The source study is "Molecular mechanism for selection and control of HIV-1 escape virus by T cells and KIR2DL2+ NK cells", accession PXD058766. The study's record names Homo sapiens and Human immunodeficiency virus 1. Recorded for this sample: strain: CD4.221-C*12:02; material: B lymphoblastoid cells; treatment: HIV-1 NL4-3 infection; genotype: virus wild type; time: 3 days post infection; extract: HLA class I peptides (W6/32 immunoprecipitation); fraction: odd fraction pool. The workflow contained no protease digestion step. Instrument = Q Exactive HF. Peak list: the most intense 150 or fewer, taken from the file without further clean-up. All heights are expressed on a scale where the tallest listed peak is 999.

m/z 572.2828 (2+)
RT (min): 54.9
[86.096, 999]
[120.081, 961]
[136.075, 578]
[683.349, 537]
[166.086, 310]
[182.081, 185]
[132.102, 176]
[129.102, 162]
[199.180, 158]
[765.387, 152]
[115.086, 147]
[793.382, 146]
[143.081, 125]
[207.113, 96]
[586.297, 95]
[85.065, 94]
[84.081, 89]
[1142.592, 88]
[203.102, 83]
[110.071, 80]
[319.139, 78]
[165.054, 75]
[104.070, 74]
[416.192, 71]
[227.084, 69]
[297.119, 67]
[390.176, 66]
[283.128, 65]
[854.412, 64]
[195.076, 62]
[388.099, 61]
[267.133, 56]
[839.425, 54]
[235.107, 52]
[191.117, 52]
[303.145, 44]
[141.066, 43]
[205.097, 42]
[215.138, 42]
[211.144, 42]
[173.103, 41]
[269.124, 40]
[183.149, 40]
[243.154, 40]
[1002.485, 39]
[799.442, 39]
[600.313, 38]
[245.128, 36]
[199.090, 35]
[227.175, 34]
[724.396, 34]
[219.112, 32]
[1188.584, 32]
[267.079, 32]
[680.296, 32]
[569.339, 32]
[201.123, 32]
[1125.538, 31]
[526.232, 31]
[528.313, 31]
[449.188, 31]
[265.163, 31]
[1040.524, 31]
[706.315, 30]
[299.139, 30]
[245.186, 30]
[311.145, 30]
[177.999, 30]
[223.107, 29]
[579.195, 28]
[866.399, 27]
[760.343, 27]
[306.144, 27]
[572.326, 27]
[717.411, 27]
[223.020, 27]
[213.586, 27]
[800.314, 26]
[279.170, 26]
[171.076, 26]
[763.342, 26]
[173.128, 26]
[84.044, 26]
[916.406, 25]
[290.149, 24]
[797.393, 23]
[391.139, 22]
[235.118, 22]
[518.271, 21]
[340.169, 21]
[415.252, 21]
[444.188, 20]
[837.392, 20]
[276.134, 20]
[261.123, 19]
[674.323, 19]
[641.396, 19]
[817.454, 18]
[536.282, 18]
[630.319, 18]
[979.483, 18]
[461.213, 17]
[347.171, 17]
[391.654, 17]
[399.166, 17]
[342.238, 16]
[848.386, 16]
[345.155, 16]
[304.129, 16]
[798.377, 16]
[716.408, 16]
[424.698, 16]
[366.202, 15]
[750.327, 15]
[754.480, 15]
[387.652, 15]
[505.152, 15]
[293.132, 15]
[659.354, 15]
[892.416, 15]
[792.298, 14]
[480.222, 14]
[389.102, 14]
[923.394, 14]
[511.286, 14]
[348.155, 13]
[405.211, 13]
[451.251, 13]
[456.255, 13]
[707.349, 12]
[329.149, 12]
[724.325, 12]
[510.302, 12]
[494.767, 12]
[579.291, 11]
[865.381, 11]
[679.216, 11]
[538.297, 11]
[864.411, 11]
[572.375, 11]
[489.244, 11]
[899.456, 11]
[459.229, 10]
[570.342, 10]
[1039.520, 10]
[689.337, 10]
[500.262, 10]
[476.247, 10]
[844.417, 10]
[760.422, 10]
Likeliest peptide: AAFGNPPVSHF
Match probability: 0.99
Calculated monoisotopic mass: 1142.5509 Da; Error: +0.1 ppm; Share of listed intensity explained: 32%; Cleavages seen: 9 of 10; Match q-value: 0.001; Taxon: Homo sapiens; Neutral mass: 1142.551 Da
Matched peaks: 110.071 [imm(H)], 115.086 [a2], 120.081 [imm(F)], 143.081 [b2], 166.086 [y1], 269.124 [int. GNP], 276.134 [int. AFG], 290.149 [b3], 303.145 [y2], 319.139 [int. FGN], 347.171 [b4], 390.176 [y3], 416.192 [int. FGNP], 444.188 [b5-NH3], 461.213 [b5], 489.244 [y4], 518.271 [int. PPVSH], 586.297 [y5], 683.349 [y6], 797.393 [y7], 837.392 [y8-NH3], 854.412 [y8]